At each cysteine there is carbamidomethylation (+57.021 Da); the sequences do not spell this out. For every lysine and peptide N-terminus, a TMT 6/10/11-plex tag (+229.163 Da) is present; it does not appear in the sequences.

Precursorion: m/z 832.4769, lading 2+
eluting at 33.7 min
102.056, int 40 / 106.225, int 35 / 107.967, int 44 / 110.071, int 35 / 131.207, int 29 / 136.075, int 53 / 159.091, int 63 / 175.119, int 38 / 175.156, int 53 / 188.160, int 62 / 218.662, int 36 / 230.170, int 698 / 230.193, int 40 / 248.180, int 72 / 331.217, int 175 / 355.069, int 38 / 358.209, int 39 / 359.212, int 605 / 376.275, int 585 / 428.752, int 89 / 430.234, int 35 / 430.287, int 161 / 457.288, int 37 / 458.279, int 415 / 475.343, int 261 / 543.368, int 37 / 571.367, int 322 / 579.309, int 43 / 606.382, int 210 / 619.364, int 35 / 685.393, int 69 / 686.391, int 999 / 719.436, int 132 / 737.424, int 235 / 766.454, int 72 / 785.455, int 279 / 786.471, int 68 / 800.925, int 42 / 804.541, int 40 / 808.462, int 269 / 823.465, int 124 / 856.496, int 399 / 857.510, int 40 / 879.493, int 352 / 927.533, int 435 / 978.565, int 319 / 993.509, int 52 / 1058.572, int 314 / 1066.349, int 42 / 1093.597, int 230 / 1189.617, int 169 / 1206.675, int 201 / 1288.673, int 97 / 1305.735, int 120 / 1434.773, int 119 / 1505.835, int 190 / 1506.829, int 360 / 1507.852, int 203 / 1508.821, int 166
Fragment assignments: 102.056 -> imm E, 230.170 -> tag ion, 331.217 -> a1, 359.212 -> b1, 376.275 -> y1, 430.287 -> a2, 458.279 -> b2, 475.343 -> y2, 543.368 -> a3, 571.367 -> b3, 606.382 -> y3, 686.391 -> b4, 737.424 -> y4, 785.455 -> b5, 808.462 -> y5, 823.465 -> parent-H2O^2+, 856.496 -> b6, 879.493 -> y6, 927.533 -> b7, 978.565 -> y7, 1058.572 -> b8, 1093.597 -> y8, 1189.617 -> b9, 1206.675 -> y9, 1288.673 -> b10, 1305.735 -> y10
Hits:
1. EVLDVAAMMVK (0.99)
Monoisotopic mass: 1662.9454 Da; Precursor mass error: -3.7 ppm; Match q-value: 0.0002; From protein: Methionine aminopeptidase 1 (METAP1, Q5ZIM5); Taxon: Gallus gallus; Precursor neutral mass: 1662.939 Da; Residues the ladder does not order: none

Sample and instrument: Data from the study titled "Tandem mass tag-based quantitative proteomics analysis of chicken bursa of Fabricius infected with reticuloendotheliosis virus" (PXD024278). Taxonomy: Gallus gallus. Experimental condition: strain: specific-pathogen-free chicken; material: bursa of Fabricius; fraction: 5. For digestion, trypsin was used. The mass spectrometer used was Q Exactive Plus, with HCD as the fragmentation method.